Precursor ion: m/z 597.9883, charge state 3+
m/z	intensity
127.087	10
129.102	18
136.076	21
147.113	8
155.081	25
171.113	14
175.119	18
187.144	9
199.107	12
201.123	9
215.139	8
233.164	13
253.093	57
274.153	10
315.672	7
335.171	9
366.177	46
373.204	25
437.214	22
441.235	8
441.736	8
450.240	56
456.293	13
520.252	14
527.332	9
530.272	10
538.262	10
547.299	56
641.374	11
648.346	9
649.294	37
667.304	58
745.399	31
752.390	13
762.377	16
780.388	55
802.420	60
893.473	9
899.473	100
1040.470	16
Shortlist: {"DHIATELIPGPTPQFR": "99%"}
PTMs: none | Molecular formula: C81H126N22O24 | Calculated mass: 1790.9315 Da | Mass error: +6.4 ppm | Cleavages seen: 12 of 15 | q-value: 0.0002 | Neutral mass: 1790.943 Da | Order not shown by the fragments: D1-H2, P13-F15
Ion assignments: 127.087 PG-CO internal, 155.081 PG internal, 171.113 PT-CO internal, 175.119 y1, 199.107 PT internal, 253.093 b2, 274.153 y4^2+, 315.672 y5-H2O^2+, 366.177 b3, 373.204 y6^2+, 437.214 b4, 441.235 y8-H2O^2+, 441.736 y8-H2O^2+ iso1, 520.252 b5-H2O, 530.272 y4-NH3, 538.262 b5, 547.299 y4, 648.346 y5, 649.294 b6-H2O, 667.304 b6, 745.399 y6, 752.390 a7, 762.377 b7-H2O, 780.388 b7, 802.420 y7, 893.473 b8, 899.473 y8

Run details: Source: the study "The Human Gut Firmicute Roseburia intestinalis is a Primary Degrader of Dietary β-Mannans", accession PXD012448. Organism(s): Roseburia intestinalis L1-82. Sample conditions: strain: L1-82; genome: PRJNA30005; medium: YCFA with 0.5% acetylated galactoglucomannan; time: mid-exponential phase. The protease here was trypsin. Note that the data were acquired on Q Exactive with HCD fragmentation.